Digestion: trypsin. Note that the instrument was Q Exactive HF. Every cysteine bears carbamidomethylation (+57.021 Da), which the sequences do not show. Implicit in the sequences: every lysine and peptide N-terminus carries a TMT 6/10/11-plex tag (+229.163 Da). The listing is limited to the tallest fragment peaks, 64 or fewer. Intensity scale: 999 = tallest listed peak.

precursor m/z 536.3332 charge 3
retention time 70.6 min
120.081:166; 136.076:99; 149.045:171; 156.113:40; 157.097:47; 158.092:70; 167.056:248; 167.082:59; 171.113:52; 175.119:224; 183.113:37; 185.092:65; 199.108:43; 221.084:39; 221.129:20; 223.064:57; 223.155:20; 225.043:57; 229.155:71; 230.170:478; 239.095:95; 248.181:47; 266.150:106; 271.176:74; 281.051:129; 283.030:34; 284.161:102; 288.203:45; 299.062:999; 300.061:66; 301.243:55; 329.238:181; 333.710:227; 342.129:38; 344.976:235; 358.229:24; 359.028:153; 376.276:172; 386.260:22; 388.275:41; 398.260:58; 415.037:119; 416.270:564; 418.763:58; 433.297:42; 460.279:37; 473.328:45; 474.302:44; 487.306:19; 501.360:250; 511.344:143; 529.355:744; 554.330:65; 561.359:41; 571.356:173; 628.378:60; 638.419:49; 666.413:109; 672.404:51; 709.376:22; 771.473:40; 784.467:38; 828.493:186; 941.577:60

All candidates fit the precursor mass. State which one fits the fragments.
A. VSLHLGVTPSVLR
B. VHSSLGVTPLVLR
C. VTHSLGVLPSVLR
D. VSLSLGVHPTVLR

A.

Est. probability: 99%
Annotated peaks: GV internal (157.097); y_1-NH3 (158.092); PS-H2O internal (167.082); LG internal (171.113); y_1 (175.119); PS internal (185.092); TP internal (199.108); cleaved tag (230.170); PSV-H2O internal (266.150); y_2-NH3 (271.176); PSV internal (284.161); y_2 (288.203); a_1 (301.243); b_1 (329.238); b_4++ (333.710); a_2 (388.275); b_2-H2O (398.260); b_2 (416.270); b_6++ (418.763); y_4 (474.302); a_3 (501.360); b_3-H2O (511.344); b_3 (529.355); y_5-NH3 (554.330); y_5 (571.356); a_4 (638.419); b_4 (666.413); y_6 (672.404); y_7 (771.473); y_8 (828.493); y_9 (941.577)